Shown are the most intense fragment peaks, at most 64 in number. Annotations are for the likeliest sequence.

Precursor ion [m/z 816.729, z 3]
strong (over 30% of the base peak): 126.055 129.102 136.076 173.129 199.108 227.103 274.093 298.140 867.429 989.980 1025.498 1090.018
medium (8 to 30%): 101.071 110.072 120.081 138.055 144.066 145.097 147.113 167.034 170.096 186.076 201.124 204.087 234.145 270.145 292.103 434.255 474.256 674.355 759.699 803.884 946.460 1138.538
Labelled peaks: y1 = 147.113; y3 = 434.255; y11 2+ = 674.355; y15 2+ = 867.429; y17 2+ = 946.460; y18 2+ = 989.980; y19 2+ = 1025.498; y20 2+ = 1090.018; y21 2+ = 1138.538; b3 = 270.145; y1-H2O = 129.102; a2 = 145.097; internal-APE = 298.140
Candidate: TAPEASGTPSSDAVSRLEEEMRK
Assignment confidence: fairly high
Formula: C99H166N30O40S | Theoretical neutral mass: 2447.1598 Da | Explained intensity: 39% | Observed mass: 2447.165 Da | Order not fixed by the main ion series: T1-A2, G7-T8, P9-D12, A13-E20, M21-R22

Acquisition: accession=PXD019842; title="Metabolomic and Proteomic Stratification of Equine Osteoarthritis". Species of origin: Equus caballus. Conditions of this sample: material: synovial fluid; extract: ProteoMiner depleted. Proteolytic enzyme: trypsin. Instrument used: Q Exactive.